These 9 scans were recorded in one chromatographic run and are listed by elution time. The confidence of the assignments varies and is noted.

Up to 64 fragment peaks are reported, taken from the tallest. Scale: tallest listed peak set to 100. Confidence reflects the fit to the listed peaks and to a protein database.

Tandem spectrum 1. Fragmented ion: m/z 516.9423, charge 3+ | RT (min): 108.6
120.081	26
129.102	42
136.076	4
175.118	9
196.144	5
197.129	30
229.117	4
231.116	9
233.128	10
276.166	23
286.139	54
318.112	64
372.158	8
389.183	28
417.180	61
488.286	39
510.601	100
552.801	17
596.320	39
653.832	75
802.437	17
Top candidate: QLDSESITRLETR picked at isotope +1
Confidence: 99%
Next best: n/a
PTMs: none
Molecular formula: C63H110N20O25
Bonds covered: 6 of 12
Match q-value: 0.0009
Assignments: {"175.118": "y1", "276.166": "y2", "488.286": "y8++", "552.801": "y9++", "596.320": "y10++", "653.832": "y11++", "510.601": "prec-H2O+++", "229.117": "internal LD"}

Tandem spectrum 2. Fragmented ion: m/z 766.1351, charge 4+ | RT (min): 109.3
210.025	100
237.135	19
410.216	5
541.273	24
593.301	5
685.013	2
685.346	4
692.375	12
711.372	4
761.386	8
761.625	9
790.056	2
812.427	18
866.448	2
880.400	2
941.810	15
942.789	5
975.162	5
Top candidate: HVEVQVLSDGQGNAIHLGDRDC(cam)SLQRR picked at isotope +2
Confidence: 55%
Next best: n/a
Assignments: {"410.216": "y6++", "685.013": "y18+++", "790.056": "y21+++", "941.810": "y25+++", "237.135": "b2", "593.301": "b5", "692.375": "b6", "761.386": "prec-NH3++++", "685.346": "y18+++ iso1"}

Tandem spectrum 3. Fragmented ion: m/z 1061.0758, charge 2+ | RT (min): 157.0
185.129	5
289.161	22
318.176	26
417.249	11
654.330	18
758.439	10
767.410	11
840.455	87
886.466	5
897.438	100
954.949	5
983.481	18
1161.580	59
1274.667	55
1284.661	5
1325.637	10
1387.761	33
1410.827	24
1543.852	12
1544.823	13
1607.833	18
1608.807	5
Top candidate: ALLSQGYIITSSGANQVVGNK picked at isotope +1
Confidence: 90%
Next best: n/a
PTMs: none
Molecular formula: C92H154N26O31
Bonds covered: 8 of 20
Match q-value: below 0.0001
Assignments: {"318.176": "y3", "417.249": "y4", "886.466": "y9", "1161.580": "y12", "1274.667": "y13", "1387.761": "y14", "1607.833": "y16", "185.129": "b2", "767.410": "y15-NH3++"}

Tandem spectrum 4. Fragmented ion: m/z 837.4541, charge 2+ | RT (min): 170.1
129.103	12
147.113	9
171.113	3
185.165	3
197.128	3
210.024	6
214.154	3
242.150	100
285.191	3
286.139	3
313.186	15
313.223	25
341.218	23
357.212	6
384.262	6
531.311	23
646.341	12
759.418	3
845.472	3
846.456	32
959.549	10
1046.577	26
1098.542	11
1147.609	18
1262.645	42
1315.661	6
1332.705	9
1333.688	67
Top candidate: AGLVADTSISLN(deam)GVEVK
Confidence: 99%
Next best: n/a
PTMs: deamidation on N12
Molecular formula: C72H124N18O27
Precursor mass error: +3.2 ppm
Bonds covered: 11 of 16
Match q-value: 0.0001
Assignments: {"147.113": "y1", "531.311": "y5", "646.341": "y6", "759.418": "y7", "846.456": "y8", "959.549": "y9", "1046.577": "y10", "1147.609": "y11", "1262.645": "y12", "1333.688": "y13", "242.150": "b3", "341.218": "b4", "129.103": "y1-H2O", "357.212": "y3-H2O", "1315.661": "y13-H2O", "214.154": "a3", "313.223": "a4", "171.113": "internal GL", "286.139": "internal VAD"}

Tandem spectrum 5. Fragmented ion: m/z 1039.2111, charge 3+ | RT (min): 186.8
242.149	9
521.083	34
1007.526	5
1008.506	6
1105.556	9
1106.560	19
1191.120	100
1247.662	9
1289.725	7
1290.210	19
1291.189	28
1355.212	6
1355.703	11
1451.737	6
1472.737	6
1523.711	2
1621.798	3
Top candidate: GLAYQSLPVNLLQGEQRGADYVAVNPQGR picked at isotope +2
Confidence: 30%
Next best: GLAYQSLPVNLLQGEQRGEGYVAVNPQGR picked at isotope +2, 25%
Assignments for the first candidate: {"1191.120": "y22++", "1247.662": "y23++", "1291.189": "y24++", "1355.212": "y25++", "242.149": "b3", "1355.703": "y25++ iso1"}

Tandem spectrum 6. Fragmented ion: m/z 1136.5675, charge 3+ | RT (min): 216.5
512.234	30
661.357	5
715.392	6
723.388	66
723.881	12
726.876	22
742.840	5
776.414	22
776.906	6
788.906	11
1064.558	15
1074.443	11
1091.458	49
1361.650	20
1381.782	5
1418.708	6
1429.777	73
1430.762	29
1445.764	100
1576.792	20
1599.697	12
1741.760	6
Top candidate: TKLASHGLDLVDAMVIAADSTASDEKVAEYER picked at isotope +2
Confidence: 60%
Next best: n/a
Assignments: {"742.840": "y13++", "1599.697": "y14", "1741.760": "y16", "661.357": "b13++", "726.876": "b14++", "776.414": "b15++", "1361.650": "b27-NH3++"}

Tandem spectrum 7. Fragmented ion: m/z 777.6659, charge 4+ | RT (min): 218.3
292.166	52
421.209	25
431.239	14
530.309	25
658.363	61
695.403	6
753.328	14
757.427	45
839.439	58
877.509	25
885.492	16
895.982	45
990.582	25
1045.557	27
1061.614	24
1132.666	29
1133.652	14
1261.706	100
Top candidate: IQFGKPINEHQSIANLLADMQVQVNAAR picked at isotope +2
Confidence: 90%
Next best: n/a
PTMs: none
Molecular formula: C135H221N41O41S
Bonds covered: 8 of 27
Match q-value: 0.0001
Assignments: {"431.239": "y4", "530.309": "y5", "658.363": "y6", "757.427": "y7", "885.492": "y8", "839.439": "b15++", "895.982": "b16++", "1045.557": "b19++"}

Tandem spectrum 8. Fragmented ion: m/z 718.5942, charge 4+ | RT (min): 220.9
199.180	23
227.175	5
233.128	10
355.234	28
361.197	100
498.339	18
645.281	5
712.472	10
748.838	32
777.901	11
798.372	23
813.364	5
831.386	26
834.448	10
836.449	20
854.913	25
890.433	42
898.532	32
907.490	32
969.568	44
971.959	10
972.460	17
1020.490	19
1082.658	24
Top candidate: KDAQSDVSPYALVYNYYFNRDWR picked at isotope +1
Confidence: 90%
Next best: n/a
PTMs: none
Molecular formula: C132H184N34O39
Bonds covered: 8 of 22
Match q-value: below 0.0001
Assignments: {"361.197": "y2", "748.838": "y10++", "798.372": "y11++", "854.913": "y12++", "890.433": "y13++", "971.959": "y14++", "1020.490": "y15++", "645.281": "b6", "831.386": "b8", "972.460": "y14++ iso1"}

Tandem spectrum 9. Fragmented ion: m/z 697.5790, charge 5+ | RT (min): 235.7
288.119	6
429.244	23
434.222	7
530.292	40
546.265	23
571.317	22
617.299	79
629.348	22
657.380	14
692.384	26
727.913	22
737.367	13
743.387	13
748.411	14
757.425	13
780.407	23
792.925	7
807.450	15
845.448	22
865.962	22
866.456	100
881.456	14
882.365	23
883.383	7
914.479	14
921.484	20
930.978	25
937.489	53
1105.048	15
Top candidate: KGEDLFLRVPVGTTVIDASTQEVIGDLVTPGQK picked at isotope +1
Confidence: 55%
Next best: n/a
Assignments: {"429.244": "y4", "530.292": "y5", "914.479": "y9", "692.384": "y13++", "757.425": "b14++", "748.411": "b14-H2O++"}

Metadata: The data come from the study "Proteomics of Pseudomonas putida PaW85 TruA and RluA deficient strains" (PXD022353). Taxon: Pseudomonas putida KT2440. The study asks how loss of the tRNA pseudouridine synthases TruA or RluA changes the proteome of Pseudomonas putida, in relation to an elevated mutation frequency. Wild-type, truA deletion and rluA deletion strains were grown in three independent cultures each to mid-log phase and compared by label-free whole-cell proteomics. Conditions of this sample: strain: PaW85 (KT2440 isogenic); material: whole cells; genotype: truA deletion; medium: M9 glucose + casamino acids; time: mid-log phase. Peptides were generated by digestion with trypsin. For these measurements the instrument was LTQ Orbitrap XL.